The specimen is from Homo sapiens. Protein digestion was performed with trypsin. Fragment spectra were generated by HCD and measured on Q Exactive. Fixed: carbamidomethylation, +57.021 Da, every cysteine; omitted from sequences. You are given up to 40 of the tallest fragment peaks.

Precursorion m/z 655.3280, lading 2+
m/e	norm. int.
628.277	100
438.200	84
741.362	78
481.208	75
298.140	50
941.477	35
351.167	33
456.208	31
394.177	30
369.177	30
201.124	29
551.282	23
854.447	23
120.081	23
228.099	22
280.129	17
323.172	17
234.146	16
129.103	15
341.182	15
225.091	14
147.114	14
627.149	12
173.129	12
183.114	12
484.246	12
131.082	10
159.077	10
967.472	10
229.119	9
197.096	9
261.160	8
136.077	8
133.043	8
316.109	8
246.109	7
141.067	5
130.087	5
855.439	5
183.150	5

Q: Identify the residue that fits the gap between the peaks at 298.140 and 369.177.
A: The observed gap, 71.037, agrees with the residue mass of alanine (A), 71.037.

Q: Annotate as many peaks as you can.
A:
147.114: y1
234.146: y2
394.177: y3
481.208: y4
628.277: y5
741.362: y6
854.447: y7
941.477: y8
298.140: b3
369.177: b4
456.208: b5
129.103: y1-18
130.087: y1-17
280.129: b3-18
351.167: b4-18
438.200: b5-18
551.282: b6-18
183.114: a2
341.182: a4
131.082: internal SA-28
141.067: internal SA-18
159.077: internal SA
173.129: internal SL-28
201.124: internal SL
228.099: internal SAS-18
246.109: internal SAS
261.160: internal LF
120.081: Imm-F
133.043: Imm-C(cam)

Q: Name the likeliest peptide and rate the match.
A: [Gln->pyro-Glu]-QVSASLLFSCSK
Posterior probability: 0.99

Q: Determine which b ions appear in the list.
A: b3, b4 and b5.

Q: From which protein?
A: BCL-6 corepressor (BCOR, Q6W2J9), residues 1700 to 1711.